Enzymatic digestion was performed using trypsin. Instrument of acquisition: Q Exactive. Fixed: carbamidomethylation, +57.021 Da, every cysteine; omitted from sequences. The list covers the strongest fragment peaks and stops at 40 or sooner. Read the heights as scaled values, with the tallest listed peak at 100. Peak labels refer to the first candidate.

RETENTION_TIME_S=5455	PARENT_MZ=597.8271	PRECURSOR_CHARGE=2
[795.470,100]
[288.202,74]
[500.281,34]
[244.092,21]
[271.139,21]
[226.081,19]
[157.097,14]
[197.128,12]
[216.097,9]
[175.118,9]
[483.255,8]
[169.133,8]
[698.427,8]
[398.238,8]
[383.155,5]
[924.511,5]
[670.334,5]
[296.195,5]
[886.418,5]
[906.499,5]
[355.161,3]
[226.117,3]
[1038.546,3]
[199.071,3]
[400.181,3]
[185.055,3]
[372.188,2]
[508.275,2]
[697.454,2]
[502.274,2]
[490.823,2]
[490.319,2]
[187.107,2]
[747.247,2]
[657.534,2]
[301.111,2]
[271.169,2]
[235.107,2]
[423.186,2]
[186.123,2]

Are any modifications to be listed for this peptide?
No, none to report.

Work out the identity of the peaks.
157.097 is b2, 169.133 is internal-PV-CO, 175.118 is y1, 197.128 is internal-PV, 216.097 is internal-NE-CO, 226.081 is internal-NE-H2O, 244.092 is internal-NE, 271.139 is b3, 288.202 is y2, 296.195 is internal-PVV, 372.188 is a4, 383.155 is b4-NH3, 398.238 is y7++, 400.181 is b4, 483.255 is y4-NH3, 500.281 is y4, 508.275 is internal-PVVPD, 795.470 is y7, 906.499 is y8-H2O, 924.511 is y8, 1038.546 is y9

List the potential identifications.
GVNEPVVPDIR
ID confidence: 99%